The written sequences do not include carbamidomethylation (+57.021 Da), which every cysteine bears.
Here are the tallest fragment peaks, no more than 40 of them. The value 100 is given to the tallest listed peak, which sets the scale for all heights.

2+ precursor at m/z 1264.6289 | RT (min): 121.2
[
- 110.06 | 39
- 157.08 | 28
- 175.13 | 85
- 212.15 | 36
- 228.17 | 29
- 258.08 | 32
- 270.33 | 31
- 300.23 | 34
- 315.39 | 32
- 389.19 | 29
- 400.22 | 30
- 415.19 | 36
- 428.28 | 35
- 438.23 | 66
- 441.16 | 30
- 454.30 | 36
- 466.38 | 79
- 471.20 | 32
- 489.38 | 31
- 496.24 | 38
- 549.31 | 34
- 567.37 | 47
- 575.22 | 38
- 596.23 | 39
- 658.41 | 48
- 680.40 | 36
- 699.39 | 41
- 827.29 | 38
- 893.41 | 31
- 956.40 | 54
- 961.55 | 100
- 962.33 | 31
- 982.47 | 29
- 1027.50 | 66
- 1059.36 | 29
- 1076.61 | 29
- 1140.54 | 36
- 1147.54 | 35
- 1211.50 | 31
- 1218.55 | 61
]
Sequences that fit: {"SGIAHTMEEALAVAADVGFPCIIR": "firm, 99%"}
Molecular formula: C110H178N30O34S2
Calculated mass: 2527.2563 Da
Intensity explained: 58%
Backbone bonds with an ion: 14 of 23
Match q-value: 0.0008
Observed mass: 2527.243 Da
Fragment matches: 110.06 is immonium H, 157.08 is y1-H2O+, 175.13 is y1+, 258.08 is b3+, 438.23 is a5+, 466.38 is b5+, 549.31 is b6-H2O+, 567.37 is b6+, 658.41 is y5+, 680.40 is b7-H2O+, 827.29 is b8+, 956.40 is b9+, 961.55 is y8+, 1027.50 is b10+, 1076.61 is y9+, 1140.54 is b11+, 1147.54 is y10+, 1211.50 is b12+, 1218.55 is y11+

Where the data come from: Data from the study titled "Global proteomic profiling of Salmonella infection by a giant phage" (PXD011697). The sample originates from Salmonella phage SPN3US. Sample conditions: material: cells; medium: M9CA medium with glucose. Digestion protease: trypsin. Instrument: Orbitrap Fusion Lumos. Fragment tolerance: 0.5 m/z.